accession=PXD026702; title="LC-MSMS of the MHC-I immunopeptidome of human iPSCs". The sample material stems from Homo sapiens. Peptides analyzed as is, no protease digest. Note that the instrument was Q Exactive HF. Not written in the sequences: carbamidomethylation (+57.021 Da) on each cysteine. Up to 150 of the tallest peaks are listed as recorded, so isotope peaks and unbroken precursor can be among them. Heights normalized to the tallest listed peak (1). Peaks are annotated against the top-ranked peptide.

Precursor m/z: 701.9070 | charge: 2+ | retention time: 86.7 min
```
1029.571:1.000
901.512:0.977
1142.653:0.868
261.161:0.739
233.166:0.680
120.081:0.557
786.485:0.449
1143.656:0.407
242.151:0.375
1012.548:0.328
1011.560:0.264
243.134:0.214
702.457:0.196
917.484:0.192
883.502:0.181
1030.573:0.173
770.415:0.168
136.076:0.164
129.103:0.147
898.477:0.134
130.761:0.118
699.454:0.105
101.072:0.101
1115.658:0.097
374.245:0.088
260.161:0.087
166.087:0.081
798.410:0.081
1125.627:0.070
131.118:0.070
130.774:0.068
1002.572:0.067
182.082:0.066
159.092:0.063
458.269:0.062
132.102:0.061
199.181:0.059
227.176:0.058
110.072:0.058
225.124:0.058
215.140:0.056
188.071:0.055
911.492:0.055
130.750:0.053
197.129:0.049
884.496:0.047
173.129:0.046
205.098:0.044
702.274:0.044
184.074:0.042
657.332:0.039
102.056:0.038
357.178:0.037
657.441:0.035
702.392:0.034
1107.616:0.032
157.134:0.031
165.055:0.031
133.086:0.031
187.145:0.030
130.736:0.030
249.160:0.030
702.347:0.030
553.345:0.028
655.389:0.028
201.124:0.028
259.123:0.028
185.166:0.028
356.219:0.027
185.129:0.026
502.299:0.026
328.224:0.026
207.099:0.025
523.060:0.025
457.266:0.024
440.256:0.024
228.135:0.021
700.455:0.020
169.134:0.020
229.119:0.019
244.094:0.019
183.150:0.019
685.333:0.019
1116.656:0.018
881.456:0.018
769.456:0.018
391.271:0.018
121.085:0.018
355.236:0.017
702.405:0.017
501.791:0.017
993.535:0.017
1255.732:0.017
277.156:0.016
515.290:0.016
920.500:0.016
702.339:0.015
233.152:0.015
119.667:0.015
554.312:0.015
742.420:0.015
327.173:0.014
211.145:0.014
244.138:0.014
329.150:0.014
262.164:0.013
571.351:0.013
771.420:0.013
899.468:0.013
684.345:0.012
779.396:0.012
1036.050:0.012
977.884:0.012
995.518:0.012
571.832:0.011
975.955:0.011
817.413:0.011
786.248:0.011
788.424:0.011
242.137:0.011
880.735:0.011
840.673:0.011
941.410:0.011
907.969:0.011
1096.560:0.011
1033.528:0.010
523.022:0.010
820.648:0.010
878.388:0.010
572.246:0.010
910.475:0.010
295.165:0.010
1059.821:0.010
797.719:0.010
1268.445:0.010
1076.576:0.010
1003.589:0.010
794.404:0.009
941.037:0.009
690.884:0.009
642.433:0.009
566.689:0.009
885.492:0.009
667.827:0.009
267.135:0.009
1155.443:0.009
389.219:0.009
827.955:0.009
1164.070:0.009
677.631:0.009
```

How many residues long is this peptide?
Number of residues: 12.

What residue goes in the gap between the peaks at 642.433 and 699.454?
It works out to 57.021, which fits glycine (G) (residue mass 57.021).

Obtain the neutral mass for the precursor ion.
1401.799 Da, which is the difference m/z − 1.00728 multiplied by 2.

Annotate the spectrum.
  132.10 y1
  260.16 y2
  642.43 y5
  699.45 y6
  786.49 y7
  901.51 y8
  1029.57 y9
  515.29 y9^2+
  1142.65 y10
  571.83 y10^2+
  1255.73 y11
  261.16 b2
  374.25 b3
  502.30 b4
  917.48 b8
  242.15 y2-H2O
  243.13 y2-NH3
  355.24 y3-H2O
  356.22 y3-NH3
  769.46 y7-NH3
  883.50 y8-H2O
  1011.56 y9-H2O
  899.47 b8-H2O
  233.17 a2
  199.18 internal LL-CO
  227.18 internal LL
  244.09 internal QD
  357.18 internal LQD
  101.07 immonium Q
  120.08 immonium F
  121.09 immonium F isotope
  244.14 y2-NH3 isotope
  262.16 b2 isotope
  700.46 y6 isotope
  1030.57 y9 isotope
  1143.66 y10 isotope

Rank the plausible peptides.
#1 FLLQDSGRILQL (confidence 99%)

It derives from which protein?
tRNA (34-2'-O)-methyltransferase regulator WDR6 (WDR6, Q9NNW5), residues 891 to 902.